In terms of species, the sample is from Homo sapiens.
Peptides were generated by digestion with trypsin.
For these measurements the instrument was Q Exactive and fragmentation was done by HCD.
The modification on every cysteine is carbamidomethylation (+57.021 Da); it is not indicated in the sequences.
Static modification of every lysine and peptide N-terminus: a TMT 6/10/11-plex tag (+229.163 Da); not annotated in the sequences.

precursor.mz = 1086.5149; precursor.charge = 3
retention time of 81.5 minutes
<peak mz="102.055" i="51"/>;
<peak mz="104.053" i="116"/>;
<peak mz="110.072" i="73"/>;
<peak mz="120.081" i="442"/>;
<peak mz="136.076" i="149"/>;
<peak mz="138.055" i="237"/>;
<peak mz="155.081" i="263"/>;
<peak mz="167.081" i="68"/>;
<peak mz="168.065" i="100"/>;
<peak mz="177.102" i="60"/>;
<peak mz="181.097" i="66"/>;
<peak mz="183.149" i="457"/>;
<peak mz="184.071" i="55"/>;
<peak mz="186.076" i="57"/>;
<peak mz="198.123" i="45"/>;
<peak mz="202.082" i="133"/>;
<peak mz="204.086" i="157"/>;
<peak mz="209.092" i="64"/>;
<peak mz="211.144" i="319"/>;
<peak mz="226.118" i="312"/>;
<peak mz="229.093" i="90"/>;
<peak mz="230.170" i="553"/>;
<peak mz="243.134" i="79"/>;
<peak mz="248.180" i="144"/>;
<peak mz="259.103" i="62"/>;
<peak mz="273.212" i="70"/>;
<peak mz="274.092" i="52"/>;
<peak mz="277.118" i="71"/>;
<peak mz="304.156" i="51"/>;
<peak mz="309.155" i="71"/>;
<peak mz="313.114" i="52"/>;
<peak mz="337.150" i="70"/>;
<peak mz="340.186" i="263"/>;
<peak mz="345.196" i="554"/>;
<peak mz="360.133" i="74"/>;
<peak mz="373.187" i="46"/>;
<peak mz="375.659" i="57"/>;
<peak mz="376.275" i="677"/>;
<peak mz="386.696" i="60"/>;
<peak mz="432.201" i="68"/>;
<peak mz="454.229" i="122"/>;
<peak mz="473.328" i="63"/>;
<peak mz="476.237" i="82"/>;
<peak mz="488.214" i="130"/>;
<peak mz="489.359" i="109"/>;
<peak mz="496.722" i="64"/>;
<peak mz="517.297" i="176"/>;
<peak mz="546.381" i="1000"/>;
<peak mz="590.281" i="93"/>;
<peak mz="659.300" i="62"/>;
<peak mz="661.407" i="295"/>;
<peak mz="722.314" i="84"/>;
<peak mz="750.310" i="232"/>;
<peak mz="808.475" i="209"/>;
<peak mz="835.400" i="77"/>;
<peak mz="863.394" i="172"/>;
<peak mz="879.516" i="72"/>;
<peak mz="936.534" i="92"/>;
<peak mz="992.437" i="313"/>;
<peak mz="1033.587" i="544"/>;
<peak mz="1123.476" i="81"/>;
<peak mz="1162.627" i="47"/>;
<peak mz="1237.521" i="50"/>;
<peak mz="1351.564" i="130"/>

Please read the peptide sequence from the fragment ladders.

With a charge of 3+, the precursor at m/z 1086.5149 amounts to 3256.523 Da as a neutral molecule.

The y-ion series, read from the C-terminus, with a start of 19.018 (water plus a proton):
y1 376.275: +357.257 = K(+229.16)
y2 489.359: +113.084 = L/I
y3 546.381: +57.022 = G
y4 661.407: +115.026 = D
y5 808.475: +147.068 = F
y6 879.516: +71.041 = A
y7 936.534: +57.018 = G
y8 1033.587: +97.053 = P
y9 1162.627: +129.040 = E
Between the last y ion and the whole peptide (MH+): 2094.90 = a gap, left open

The b ladder begins at 1.007 (a proton) and is read from the N-terminus:
b1 345.196: +344.189 = a mass that would fit D, after taking off the terminal +229.16
b2 476.237: +131.041 = M
b3 590.281: +114.044 = N
b4 750.310: +160.029 = C(+57.02)
b5 863.394: +113.084 = L/I
b6 992.437: +129.043 = E
b7 1123.476: +131.039 = M
b(n) 1237.521: +114.045 = a mass that would fit N, or G + G
b(n) 1351.564: +114.043 = N

Across the two ladders, b 1351.564 to the complement of y 1162.627: 744.35 = a gap, left open

From these steps alone: <344.189>MNCLEM<114.045>N<744.35>EPGAFDGLK. L = Leu or Ile.

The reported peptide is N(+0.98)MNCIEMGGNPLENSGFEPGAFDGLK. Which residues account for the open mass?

The gap of 344.189 is (+229.16)-N(+0.98), calculated 344.190.
The gap of 114.045 is GG, calculated 114.043.
The gap of 744.35 is PLENSGF, calculated 744.344.
Peptide mass: 3256.524 Da (calculated).

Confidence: 99%
Peak identities: 102.055 is immonium E, 104.053 is immonium M, 120.081 is immonium F, 155.081 is internal PG, 183.149 is internal PL-CO, 184.071 is internal NS-H2O, 202.082 is internal NS, 211.144 is internal PL, 226.118 is internal PGA, 229.093 is internal GGN, 230.170 is cleaved tag, 243.134 is internal IE, 259.103 is internal NSG, 277.118 is internal FE, 340.186 is internal PLE, 345.196 is b(1), 360.133 is internal MGGN, 373.187 is internal PGAF, 376.275 is y(1), 454.229 is internal NPLE, 476.237 is b(2), 488.214 is internal PGAFD, 489.359 is y(2), 517.297 is y(8) 2+, 546.381 is y(3), 590.281 is b(3), 661.407 is y(4), 722.314 is a(4), 750.310 is b(4), 808.475 is y(5), 835.400 is a(5), 863.394 is b(5), 879.516 is y(6), 936.534 is y(7), 992.437 is b(6), 1033.587 is y(8), 1123.476 is b(7), 1162.627 is y(9), 1237.521 is b(9), 1351.564 is b(10)